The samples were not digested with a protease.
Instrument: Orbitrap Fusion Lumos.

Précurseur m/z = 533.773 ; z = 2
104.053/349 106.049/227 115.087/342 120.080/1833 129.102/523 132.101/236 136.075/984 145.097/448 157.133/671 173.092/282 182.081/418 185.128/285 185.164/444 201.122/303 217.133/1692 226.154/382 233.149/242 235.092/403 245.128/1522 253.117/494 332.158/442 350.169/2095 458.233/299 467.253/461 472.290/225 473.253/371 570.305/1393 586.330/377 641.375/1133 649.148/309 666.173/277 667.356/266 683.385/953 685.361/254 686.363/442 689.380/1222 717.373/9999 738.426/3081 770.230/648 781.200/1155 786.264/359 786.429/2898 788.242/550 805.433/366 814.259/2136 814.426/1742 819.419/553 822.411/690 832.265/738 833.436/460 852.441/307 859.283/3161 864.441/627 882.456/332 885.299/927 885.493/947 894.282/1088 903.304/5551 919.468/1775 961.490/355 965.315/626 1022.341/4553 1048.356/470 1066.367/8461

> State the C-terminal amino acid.
That is serine (S).

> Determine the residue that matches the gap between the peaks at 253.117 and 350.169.
The separation is 97.052, consistent with proline (P) at residue mass 97.053.

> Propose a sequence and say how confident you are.
FPKVGGMPFS
Confidence: 0.99

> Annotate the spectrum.
- b7+, 717.373
- a8+, 786.429
- y3+, 350.169
- immonium F, 120.080
- y9+, 919.468
- b8+, 814.426
- a2+, 217.133
- b2+, 245.128
- int. PKVGGM, 570.305
- a7+, 689.380
- y8+, 822.411
- y2+, 253.117
- y3-H2O+, 332.158
- b6+, 586.330
- b9+, 961.490
- immonium M, 104.053
- y1+, 106.049
- b4+, 472.290

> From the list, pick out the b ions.
b2, b4, b6, b7, b8 and b9.

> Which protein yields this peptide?
Ankyrin repeat domain-containing protein 17 (ANKRD17, O75179, Homo sapiens), residues 2525 to 2534.

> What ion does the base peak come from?
m/z 717.373, ion b7+, the first 7 residues (FPKVGGM), charge 1+.